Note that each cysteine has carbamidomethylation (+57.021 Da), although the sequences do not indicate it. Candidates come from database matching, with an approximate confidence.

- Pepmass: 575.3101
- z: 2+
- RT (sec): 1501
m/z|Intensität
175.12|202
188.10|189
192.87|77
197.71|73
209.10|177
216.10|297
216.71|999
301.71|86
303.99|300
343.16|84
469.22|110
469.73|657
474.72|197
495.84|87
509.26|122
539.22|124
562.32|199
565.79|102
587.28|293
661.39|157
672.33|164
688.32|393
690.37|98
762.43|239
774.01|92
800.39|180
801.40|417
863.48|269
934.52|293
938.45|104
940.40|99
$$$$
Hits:
  NTATTVTVSAGK (90%)
Elemental formula: C47H84N14O19; Error: +1.7 ppm; Explained intensity: 24%; Bond coverage: 5 of 11; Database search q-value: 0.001; From protein: Poliovirus receptor (si:ch73-22o12.1, A0ACD6B5L7); Protein positions: 142-153; Observed mass: 1148.606 Da; Stretches of unproven order: N1-T2, T7-K12
Ions assigned: 216.10 b2+; 934.52 y10+; 863.48 y9+; 762.43 y8+; 562.32 y6+; 188.10 a2+; 661.39 y7+

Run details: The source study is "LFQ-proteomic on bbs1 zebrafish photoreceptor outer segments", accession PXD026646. The sample is from Danio rerio. Sample conditions: material: photoreceptor outer segments (retina); genotype: bbs1 knockout; time: adult, 5 months; extract: sucrose gradient enriched outer segments. The digest was prepared with trypsin. Spectra were acquired by HCD fragmentation; the instrument was Q Exactive HF.